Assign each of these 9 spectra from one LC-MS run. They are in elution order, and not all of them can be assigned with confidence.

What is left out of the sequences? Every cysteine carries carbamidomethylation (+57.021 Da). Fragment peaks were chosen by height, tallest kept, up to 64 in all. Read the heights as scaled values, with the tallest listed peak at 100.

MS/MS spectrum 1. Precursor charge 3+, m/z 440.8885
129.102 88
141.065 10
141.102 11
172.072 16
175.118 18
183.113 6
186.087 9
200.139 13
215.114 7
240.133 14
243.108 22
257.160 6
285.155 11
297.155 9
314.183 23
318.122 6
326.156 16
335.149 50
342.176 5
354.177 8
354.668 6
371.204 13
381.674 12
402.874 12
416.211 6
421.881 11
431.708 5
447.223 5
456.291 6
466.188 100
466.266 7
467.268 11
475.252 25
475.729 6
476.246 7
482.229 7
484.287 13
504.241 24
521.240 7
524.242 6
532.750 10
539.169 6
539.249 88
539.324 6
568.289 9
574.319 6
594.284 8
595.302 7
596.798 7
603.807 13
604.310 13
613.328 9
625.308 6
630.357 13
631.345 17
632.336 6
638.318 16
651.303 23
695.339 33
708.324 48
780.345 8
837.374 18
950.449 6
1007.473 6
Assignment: AKGNLEK[GG]MCR [very high]
Peak labels:
| m/z | ion |
|---|---|
| 175.12 | y1 |
| 183.11 | b2-NH3 |
| 200.14 | b2 |
| 240.13 | b3-NH3 |
| 257.16 | b3 |
| 285.16 | int GNL |
| 318.12 | y2-NH3 |
| 335.15 | y2 |
| 354.18 | b4-NH3 |
| 354.67 | y4^2 |
| 371.20 | b4 |
| 456.29 | a5 |
| 466.19 | y3 |
| 475.73 | y6^2 |
| 484.29 | b5 |
| 524.24 | y7-NH3^2 |
| 532.75 | y7^2 |
| 613.33 | b6 |
| 625.31 | y9^2 |
| 708.32 | y4 |
| 837.37 | y5 |
| 950.45 | y6 |
Apparently also in the isolation window: GGAGVGSM[Oxidation]TK, charge 2, m/z 440.71; its peaks: b3 186.09, b4 243.11, b5 342.18, y4 482.23, y5 539.25, y6 638.32, y7 695.34

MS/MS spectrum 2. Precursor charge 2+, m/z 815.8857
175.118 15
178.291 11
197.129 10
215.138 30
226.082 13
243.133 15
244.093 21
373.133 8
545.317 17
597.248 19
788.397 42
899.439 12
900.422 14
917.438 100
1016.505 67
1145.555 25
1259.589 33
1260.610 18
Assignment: ELENEVENEQK[GG]R [very high]
Peak labels:
| m/z | ion |
|---|---|
| 175.12 | y1 |
| 215.14 | a2 |
| 226.08 | int EN-H2O |
| 243.13 | b2 |
| 244.09 | int EN |
| 373.13 | int ENE |
| 545.32 | y3 |
| 597.25 | b5-H2O |
| 788.40 | y5 |
| 899.44 | y6-H2O |
| 900.42 | y6-NH3 |
| 917.44 | y6 |
| 1016.51 | y7 |
| 1145.56 | y8 |
| 1259.59 | y9 |

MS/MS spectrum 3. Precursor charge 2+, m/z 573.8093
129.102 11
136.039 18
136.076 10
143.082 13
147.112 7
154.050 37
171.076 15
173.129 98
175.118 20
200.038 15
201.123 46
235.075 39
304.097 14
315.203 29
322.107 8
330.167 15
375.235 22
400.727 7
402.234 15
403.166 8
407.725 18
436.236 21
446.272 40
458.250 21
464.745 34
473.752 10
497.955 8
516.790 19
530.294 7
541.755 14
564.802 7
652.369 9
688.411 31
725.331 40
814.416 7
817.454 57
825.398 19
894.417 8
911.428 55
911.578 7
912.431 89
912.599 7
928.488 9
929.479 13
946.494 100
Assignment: SLEEK[GG]ATVR [very high]
Peak labels:
| m/z | ion |
|---|---|
| 173.13 | a2 |
| 175.12 | y1 |
| 201.12 | b2 |
| 330.17 | b3 |
| 375.24 | y3 |
| 446.27 | y4 |
| 464.75 | y7-H2O^2 |
| 473.75 | y7^2 |
| 530.29 | y8^2 |
| 564.80 | prec-H2O^2 |
| 688.41 | y5 |
| 817.45 | y6 |
| 928.49 | y7-H2O |
| 929.48 | y7-NH3 |
| 946.49 | y7 |
Apparently also in the isolation window: SM[Oxidation]SVYCSPAK, charge 2, m/z 573.25; its peaks: y1 147.11, b2 235.08, y3 315.20, b3 322.11, y4 402.23, y6 725.33, y8 911.43

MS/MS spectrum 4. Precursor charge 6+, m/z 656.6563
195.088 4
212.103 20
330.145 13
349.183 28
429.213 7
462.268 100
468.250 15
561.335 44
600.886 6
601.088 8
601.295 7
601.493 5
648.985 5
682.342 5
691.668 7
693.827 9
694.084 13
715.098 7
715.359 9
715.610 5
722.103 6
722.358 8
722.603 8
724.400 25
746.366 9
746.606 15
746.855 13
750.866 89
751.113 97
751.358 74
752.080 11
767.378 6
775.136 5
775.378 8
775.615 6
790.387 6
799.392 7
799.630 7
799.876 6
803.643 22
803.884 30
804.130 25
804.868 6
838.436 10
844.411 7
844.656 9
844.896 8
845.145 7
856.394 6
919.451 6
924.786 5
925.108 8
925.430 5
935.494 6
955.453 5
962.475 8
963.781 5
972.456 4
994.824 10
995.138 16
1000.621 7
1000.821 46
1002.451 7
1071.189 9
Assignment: HGGYKPTDKHK[GG]TDLNHENLKGGDDLDPNYVLSSR [low]; or HGGYKPTDK[GG]HKTDLNHENLKGGDDLDPNYVLSSR [very low]
Peak labels (top candidate):
| m/z | ion |
|---|---|
| 195.09 | b2 |
| 349.18 | y3 |
| 462.27 | y4 |
| 468.25 | y8^2 |
| 561.34 | y5 |
| 682.34 | b11^2 |
| 691.67 | b17^3 |
| 724.40 | y6 |
| 767.38 | b19^3 |
| 790.39 | b13^2 |
| 838.44 | y7 |
| 856.39 | b8 |
| 924.79 | b24^3 |
| 935.49 | y8 |
| 962.48 | b25^3 |
| 1000.82 | b26^3 |
| 1071.19 | b28^3 |

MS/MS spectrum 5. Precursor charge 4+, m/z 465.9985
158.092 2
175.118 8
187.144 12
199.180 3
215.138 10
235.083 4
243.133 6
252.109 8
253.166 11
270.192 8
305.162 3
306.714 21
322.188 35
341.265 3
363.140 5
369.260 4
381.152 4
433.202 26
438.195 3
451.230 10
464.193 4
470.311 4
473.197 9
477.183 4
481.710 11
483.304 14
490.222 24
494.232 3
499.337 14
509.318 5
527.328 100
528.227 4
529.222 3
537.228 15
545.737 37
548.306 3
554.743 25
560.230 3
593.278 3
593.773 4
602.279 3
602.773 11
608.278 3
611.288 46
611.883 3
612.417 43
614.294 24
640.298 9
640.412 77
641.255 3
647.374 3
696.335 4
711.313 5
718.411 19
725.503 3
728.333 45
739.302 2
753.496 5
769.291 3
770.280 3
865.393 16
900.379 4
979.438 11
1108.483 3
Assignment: LRVTGLLENHNYEFR [very high]
Peak labels:
| m/z | ion |
|---|---|
| 158.09 | y1-NH3 |
| 175.12 | y1 |
| 215.14 | int LE-CO |
| 243.13 | int LE |
| 252.11 | int NH |
| 253.17 | b2-NH3 |
| 270.19 | b2 |
| 305.16 | y2-NH3 |
| 322.19 | y2 |
| 341.27 | a3 |
| 363.14 | int ENH-H2O |
| 369.26 | b3 |
| 381.15 | int ENH |
| 433.20 | y6^2 |
| 451.23 | y3 |
| 470.31 | b4 |
| 481.71 | y7-NH3^2 |
| 490.22 | y7^2 |
| 494.23 | int LENH |
| 499.34 | a5 |
| 509.32 | b5-H2O |
| 527.33 | b5 |
| 545.74 | y8-H2O^2 |
| 554.74 | y8^2 |
| 602.28 | y9-H2O^2 |
| 602.77 | y9-NH3^2 |
| 611.29 | y9^2 |
| 612.42 | a6 |
| 614.29 | y4 |
| 640.41 | b6 |
| 696.34 | y11^2 |
| 711.31 | y5-NH3 |
| 725.50 | a7 |
| 728.33 | y5 |
| 753.50 | b7 |
| 865.39 | y6 |
| 979.44 | y7 |
| 1108.48 | y8 |

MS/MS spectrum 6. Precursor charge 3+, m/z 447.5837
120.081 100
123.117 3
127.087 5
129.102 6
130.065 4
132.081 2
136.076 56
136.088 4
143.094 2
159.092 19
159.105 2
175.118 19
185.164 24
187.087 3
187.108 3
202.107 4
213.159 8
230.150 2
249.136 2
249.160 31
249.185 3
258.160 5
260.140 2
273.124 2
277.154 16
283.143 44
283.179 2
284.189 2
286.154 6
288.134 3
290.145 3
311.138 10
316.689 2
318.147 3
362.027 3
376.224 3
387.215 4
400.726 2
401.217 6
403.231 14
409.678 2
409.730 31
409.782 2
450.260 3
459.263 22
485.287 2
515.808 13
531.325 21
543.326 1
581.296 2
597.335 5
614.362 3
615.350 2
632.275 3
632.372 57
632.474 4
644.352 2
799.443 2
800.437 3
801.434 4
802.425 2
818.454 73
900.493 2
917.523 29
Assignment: FYIVWTKLDR [very high]
Peak labels:
| m/z | ion |
|---|---|
| 120.08 | F immonium |
| 136.08 | Y immonium |
| 159.09 | W immonium |
| 175.12 | y1 |
| 185.16 | int IV-CO |
| 213.16 | int IV |
| 230.15 | int TK |
| 249.16 | int YI-CO |
| 258.16 | int VW-CO |
| 260.14 | int WT-CO |
| 273.12 | y2-NH3 |
| 277.15 | int YI |
| 283.14 | a2 |
| 286.15 | int VW |
| 288.13 | int WT |
| 290.15 | y2 |
| 311.14 | b2 |
| 316.69 | y5^2 |
| 376.22 | int YIV |
| 400.73 | y6-H2O^2 |
| 401.22 | y6-NH3^2 |
| 403.23 | y3 |
| 409.73 | y6^2 |
| 450.26 | y7-H2O^2 |
| 459.26 | y7^2 |
| 515.81 | y8^2 |
| 531.33 | y4 |
| 597.34 | y9^2 |
| 614.36 | y5-H2O |
| 615.35 | y5-NH3 |
| 632.37 | y5 |
| 800.44 | y6-H2O |
| 801.43 | y6-NH3 |
| 818.45 | y6 |
| 900.49 | y7-NH3 |
| 917.52 | y7 |

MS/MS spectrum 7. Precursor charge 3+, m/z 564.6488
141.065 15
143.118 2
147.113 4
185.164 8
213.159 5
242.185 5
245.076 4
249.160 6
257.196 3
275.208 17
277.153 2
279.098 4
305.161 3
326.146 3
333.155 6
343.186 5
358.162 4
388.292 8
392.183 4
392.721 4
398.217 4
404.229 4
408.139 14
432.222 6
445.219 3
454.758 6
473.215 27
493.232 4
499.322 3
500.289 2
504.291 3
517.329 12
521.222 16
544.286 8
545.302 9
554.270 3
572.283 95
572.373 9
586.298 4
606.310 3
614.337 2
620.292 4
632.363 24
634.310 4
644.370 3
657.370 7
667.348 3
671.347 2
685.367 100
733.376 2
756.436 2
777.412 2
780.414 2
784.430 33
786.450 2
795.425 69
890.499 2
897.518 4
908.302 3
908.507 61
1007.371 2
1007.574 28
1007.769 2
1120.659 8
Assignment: ELTEVIDLSRFK[GG]K [low]
Peak labels:
| m/z | ion |
|---|---|
| 147.11 | y1 |
| 473.22 | b4 |
| 504.29 | y7^2 |
| 572.28 | b5 |
| 685.37 | b6 |
| 1007.57 | y7 |
| 1120.66 | y8 |

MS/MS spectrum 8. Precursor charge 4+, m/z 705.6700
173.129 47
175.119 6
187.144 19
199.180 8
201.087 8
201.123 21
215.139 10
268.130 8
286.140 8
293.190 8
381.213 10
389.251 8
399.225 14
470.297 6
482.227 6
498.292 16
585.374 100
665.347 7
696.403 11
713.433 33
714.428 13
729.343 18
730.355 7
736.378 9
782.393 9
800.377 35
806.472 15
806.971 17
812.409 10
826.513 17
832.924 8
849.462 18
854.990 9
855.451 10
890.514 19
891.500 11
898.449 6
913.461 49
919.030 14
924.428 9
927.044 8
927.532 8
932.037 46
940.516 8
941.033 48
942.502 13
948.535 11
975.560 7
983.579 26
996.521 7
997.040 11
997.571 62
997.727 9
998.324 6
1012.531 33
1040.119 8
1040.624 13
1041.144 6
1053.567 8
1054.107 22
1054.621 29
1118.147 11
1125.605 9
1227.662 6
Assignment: ILFRVVGVNIAGRSEPATLLQPVTIR [high]
Peak labels:
| m/z | ion |
|---|---|
| 173.13 | int VT-CO |
| 175.12 | y1 |
| 187.14 | int TL-CO |
| 199.18 | a2 |
| 201.12 | int VT |
| 215.14 | int TL |
| 293.19 | y5^2 |
| 389.25 | y3 |
| 470.30 | y8^2 |
| 585.37 | y5 |
| 696.40 | y6-NH3 |
| 713.43 | y6 |
| 806.47 | b15^2 |
| 806.97 | b15^2+i |
| 826.51 | y7 |
| 854.99 | b16^2 |
| 890.51 | b17^2 |
| 932.04 | b18-H2O^2 |
| 941.03 | b18^2 |
| 997.57 | b19^2 |
| 1054.11 | b20^2 |
| 1118.15 | b21^2 |
Apparently also in the isolation window: SPTLVIAYLM[Oxidation]MR, charge 2, m/z 705.88; its peaks: b3 286.14, b4 399.23, b5 498.29, y5 729.34, y6 800.38, y7 913.46, y8 1012.53

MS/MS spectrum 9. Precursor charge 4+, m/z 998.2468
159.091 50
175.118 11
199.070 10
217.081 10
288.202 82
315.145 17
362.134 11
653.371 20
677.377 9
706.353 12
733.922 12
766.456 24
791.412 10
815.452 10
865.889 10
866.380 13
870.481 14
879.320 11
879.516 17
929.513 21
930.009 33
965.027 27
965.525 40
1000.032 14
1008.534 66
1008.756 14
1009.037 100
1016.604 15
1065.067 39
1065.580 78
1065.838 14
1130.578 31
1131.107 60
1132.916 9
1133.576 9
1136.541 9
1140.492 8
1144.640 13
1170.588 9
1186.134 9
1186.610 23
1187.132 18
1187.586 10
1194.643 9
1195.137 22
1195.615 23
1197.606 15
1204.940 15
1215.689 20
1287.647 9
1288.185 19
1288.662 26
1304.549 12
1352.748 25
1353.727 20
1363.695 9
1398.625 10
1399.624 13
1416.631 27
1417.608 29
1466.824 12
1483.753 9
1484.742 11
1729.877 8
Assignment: ESYSESDVKDYLWQMLSATQYLHAQHILHLDLR [very high]
Peak labels:
| m/z | ion |
|---|---|
| 159.09 | W immonium |
| 175.12 | y1 |
| 199.07 | b2-H2O |
| 217.08 | b2 |
| 288.20 | y2 |
| 315.15 | int WQ |
| 362.13 | b3-H2O |
| 653.37 | y5 |
| 766.46 | y6 |
| 865.89 | b14^2 |
| 870.48 | y14-NH3^2 |
| 879.32 | b8-H2O |
| 929.51 | y15^2 |
| 930.01 | y15^2+i |
| 965.03 | y16^2 |
| 965.53 | y16^2+i |
| 1000.03 | y17-NH3^2 |
| 1008.53 | y17^2 |
| 1009.04 | y17^2+i |
| 1016.60 | y8 |
| 1065.07 | y18^2 |
| 1144.64 | y9 |
| 1186.13 | y20-NH3^2 |
| 1194.64 | y20^2 |
| 1195.14 | y20^2+i |
| 1215.69 | y10 |
| 1287.65 | y32^3 |
| 1352.75 | y11 |
| 1398.63 | b12-H2O |
| 1399.62 | b12-H2O+i |
| 1416.63 | b12 |

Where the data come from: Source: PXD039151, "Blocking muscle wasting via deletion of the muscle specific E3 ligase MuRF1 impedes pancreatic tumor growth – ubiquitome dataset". The biological source of the sample is Mus musculus. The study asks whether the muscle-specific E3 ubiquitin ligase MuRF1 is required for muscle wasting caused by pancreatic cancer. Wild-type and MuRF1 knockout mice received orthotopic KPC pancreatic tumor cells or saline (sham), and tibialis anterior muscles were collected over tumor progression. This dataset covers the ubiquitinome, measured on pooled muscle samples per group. Conditions of this sample: material: tibialis anterior muscle (pooled); extract: diGly (K-ε-GG) ubiquitin remnant peptide enrichment. Proteins were subjected to digestion with trypsin. Tandem mass spectra were obtained on Orbitrap Fusion Lumos by means of HCD fragmentation.